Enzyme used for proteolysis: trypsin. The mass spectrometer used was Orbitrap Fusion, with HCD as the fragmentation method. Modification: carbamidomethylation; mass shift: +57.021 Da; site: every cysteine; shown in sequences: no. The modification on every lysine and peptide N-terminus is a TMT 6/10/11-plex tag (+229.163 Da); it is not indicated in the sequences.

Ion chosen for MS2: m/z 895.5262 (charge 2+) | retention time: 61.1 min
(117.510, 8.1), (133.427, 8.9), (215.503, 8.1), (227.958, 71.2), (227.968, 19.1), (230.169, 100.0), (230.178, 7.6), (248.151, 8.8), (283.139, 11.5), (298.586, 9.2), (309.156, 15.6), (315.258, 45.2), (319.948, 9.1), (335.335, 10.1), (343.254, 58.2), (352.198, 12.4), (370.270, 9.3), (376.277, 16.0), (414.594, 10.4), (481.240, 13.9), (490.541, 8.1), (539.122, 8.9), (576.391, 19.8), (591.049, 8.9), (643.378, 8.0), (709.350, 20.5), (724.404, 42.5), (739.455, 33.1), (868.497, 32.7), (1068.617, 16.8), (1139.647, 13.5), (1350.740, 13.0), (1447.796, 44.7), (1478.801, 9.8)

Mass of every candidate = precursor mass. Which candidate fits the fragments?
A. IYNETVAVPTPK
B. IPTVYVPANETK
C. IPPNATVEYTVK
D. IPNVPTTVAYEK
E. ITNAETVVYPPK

It is C, IPPNATVEYTVK. Count the b and y ions that match: 4 for A, 5 for B, 10 for C, 5 for D and 4 for E.

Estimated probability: 0.99
Peak assignments:
whole tag 230.169
b1 343.254
a1 315.258
y11 1447.796
y11(2+) 724.404
y4 739.455
y5 868.497
y3 576.391
y7 1068.617
y1 376.277
internal PPN 309.156
internal PPNAT 481.240
y8 1139.647
y10 1350.740
internal PNA 283.139